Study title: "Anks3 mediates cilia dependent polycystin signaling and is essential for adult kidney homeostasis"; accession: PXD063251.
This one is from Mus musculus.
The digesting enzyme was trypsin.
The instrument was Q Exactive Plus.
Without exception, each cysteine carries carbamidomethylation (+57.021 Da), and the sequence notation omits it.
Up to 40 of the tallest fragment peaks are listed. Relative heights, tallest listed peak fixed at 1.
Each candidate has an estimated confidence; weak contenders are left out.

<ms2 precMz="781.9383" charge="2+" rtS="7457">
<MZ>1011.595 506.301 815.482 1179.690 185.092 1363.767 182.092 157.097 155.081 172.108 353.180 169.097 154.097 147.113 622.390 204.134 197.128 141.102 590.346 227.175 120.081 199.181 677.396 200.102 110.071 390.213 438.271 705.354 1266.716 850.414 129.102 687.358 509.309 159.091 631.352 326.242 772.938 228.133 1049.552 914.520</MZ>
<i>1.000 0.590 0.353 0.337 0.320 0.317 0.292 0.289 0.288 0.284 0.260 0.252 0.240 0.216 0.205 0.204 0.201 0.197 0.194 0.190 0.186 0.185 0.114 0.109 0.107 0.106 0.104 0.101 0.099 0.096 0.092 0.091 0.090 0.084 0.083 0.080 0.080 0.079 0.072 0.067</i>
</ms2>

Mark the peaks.
147.113 [y1 +K], 204.134 [y2 +G], 390.213 [y3 +W], 631.352 [y5 +QL], 815.482 [y7 +AL], 1011.595 [y9 +PV], 506.301 [y9++], 1179.690 [y11 +PA], 590.346 [y11++], 1266.716 [y12 +S], 1363.767 [y13 +P], 200.102 [b2 +QA], 129.102 [y1-H2O], 182.092 [b2-H2O], 172.108 [a2], 141.102 [AP-CO internal], 157.097 [PS-CO internal], 169.097 [AP internal], 185.092 [PS internal], 197.128 [PV internal], 353.180 [APSP internal], 509.309 [PVALQ internal], 622.390 [PVALQL internal], 159.091 [immonium W]

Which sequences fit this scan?
  QAPSPAPVALQLWGK, probability 99%